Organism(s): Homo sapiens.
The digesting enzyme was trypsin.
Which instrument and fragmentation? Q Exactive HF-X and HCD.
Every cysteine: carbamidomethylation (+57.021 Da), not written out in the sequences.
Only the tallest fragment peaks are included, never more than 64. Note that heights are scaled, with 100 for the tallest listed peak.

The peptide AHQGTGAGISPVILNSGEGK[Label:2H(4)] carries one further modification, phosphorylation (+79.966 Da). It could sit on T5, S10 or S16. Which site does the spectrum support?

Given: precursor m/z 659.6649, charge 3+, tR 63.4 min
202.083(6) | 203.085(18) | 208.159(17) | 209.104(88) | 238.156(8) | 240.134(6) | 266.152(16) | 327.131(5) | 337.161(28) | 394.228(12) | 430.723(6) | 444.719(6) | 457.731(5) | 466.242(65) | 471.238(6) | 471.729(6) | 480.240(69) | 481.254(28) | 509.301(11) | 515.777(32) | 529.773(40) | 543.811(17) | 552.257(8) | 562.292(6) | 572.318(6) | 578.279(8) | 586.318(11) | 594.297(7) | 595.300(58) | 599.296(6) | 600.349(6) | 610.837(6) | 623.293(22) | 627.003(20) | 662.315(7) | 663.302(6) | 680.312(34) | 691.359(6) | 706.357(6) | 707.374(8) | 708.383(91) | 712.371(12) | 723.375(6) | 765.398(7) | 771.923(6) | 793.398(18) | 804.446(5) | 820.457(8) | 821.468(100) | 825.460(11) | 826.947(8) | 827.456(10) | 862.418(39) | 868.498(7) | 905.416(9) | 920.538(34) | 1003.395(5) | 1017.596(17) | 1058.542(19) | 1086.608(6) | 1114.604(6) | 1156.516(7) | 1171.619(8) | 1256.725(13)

Position of the modification: S10. Written out: AHQGTGAGIS[Phospho]PVILNSGEGK[Label:2H(4)]. A fit to b7+ at 623.293, b8+ at 680.312 and b9+ at 793.398 is obtained with S10 and not with T5. S10 fits y6+ at 595.300, y7+ at 708.383 and y8+ at 821.468; the alternative, S16, fails to.

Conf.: 99%
Interpreted peaks: int. NS (202.083), y2+ (208.159), b2+ (209.104), b3+ (337.161), y4+ (394.228), b11-H3PO4++ (480.240), y5+ (481.254), y10++ (509.301), b12-H3PO4++ (529.773), y11-H3PO4++ (543.811), b6+ (552.257), y6-NH3+ (578.279), b13-H3PO4++ (586.318), y6+ (595.300), y12-H3PO4++ (600.349), b7+ (623.293), prec-H3PO4+++ (627.003), b8+ (680.312), y7-NH3+ (691.359), y7+ (708.383), a9+ (765.398), y17-H3PO4++ (771.923), b9+ (793.398), y8-NH3+ (804.446), y8+ (821.468), b10-H3PO4+ (862.418), b19-NH3++ (905.416), y9+ (920.538), y10+ (1017.596), b12-H3PO4+ (1058.542), y11-H3PO4+ (1086.608), b12+ (1156.516), b13-H3PO4+ (1171.619), y13-H3PO4+ (1256.725)